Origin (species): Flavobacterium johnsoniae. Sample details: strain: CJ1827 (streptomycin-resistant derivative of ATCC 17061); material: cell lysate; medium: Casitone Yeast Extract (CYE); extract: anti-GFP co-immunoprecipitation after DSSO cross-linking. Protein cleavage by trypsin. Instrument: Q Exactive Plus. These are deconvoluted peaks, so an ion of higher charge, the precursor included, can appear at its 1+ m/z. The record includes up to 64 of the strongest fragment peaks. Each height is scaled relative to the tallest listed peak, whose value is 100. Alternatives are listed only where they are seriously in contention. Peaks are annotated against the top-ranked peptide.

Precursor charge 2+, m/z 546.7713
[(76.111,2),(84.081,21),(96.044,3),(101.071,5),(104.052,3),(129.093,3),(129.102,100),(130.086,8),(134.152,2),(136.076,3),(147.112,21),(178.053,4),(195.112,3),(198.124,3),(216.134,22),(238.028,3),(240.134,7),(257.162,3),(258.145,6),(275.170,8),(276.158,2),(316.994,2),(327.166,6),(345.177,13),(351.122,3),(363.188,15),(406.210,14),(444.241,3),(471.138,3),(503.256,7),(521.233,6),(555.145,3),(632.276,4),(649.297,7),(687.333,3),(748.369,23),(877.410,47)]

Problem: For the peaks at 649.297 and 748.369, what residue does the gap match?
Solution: Subtraction gives 99.072, which matches the residue mass of valine (V) (99.068).

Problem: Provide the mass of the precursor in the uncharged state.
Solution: From (m/z − 1.00728) × 2 we get 1091.528 Da.

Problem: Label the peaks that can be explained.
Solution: 147.112 y1 +K | 275.170 y2 +Q | 406.210 y3 +M | 521.233 y4 +D | 649.297 y5 +Q | 748.369 y6 +V | 877.410 y7 +E | 503.256 y8^2 +K | 216.134 b2 +SK | 345.177 b3 +E | 444.241 b4 +V | 687.333 b6 +QD | 129.102 y1-H2O | 130.086 y1-NH3 | 257.162 y2-H2O | 258.145 y2-NH3 | 632.276 y5-NH3 | 198.124 b2-H2O | 327.166 b3-H2O | 84.081 imm(K-NH3) | 101.071 imm(Q) | 104.052 imm(M)

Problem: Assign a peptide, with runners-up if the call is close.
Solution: SKEVQDMQK, almost certain

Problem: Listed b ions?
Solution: b2, b3, b4 and b6.

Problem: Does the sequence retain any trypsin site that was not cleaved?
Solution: No cut occurred after K2, so the count is 1.